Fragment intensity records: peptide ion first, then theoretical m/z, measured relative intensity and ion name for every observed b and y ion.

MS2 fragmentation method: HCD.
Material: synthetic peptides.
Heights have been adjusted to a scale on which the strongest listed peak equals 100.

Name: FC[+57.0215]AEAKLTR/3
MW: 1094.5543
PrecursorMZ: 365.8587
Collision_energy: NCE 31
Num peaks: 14
175.119 86 y1
259.176 6 y4^2
276.167 43 y2
294.695 36 y5^2
308.106 18 b2
359.216 15 y6^2
379.143 8 b3
389.251 100 y3
394.735 68 y7^2
474.750 100 y8^2
517.346 49 y4
588.383 86 y5
717.425 86 y6
788.462 24 y7

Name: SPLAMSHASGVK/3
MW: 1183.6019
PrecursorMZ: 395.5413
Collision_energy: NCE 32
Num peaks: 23
147.113 77 y1
185.092 60 b2
246.181 10 y2
298.176 12 b3
299.669 42 y6^2
303.203 14 y3
343.185 54 y7^2
362.676 3 b7^2
369.213 9 b4
390.235 53 y4
398.195 5 b8^2
408.705 53 y8^2
444.224 81 y9^2
461.272 79 y5
470.221 9 b10^2
500.254 5 b5
500.766 31 y10^2
598.331 45 y6
685.363 100 y7
724.345 2 b7
816.403 51 y8
887.440 39 y9
1000.524 5 y10

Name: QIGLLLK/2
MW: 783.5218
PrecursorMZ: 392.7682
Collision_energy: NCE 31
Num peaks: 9
147.113 64 y1
242.150 1 b2
260.197 51 y2
373.281 45 y3
412.255 1 b4
486.365 6 y4
543.386 100 y5
638.424 4 b6
656.471 8 y6

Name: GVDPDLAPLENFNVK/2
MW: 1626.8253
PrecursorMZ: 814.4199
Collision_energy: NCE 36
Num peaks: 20
147.113 9 y1
157.097 28 b2
246.181 7 y2
272.124 18 b3
360.224 19 y3
480.761 8 y8^2
507.293 21 y4
516.280 1 y9^2
597.288 7 b6
621.336 27 y5
668.325 7 b7
678.862 1 y12^2
736.375 1 y13^2
750.378 17 y6
863.462 7 y7
960.515 100 y8
1031.552 28 y9
1144.636 5 y10
1259.663 4 y11
1356.716 3 y12

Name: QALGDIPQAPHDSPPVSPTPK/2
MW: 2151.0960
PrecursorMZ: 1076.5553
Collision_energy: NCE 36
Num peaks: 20
147.113 16 y1
200.103 31 b2
244.166 100 y2
313.187 26 b3
442.266 20 y4
485.235 27 b5
529.298 34 y5
581.299 15 y11^2
598.320 9 b6
629.825 7 y12^2
695.372 5 b7
725.419 11 y7
777.899 5 y15^2
822.472 92 y8
909.504 52 y9
1024.531 18 y10
1161.590 9 y11
1258.643 43 y12
1329.680 10 y13
1554.791 19 y15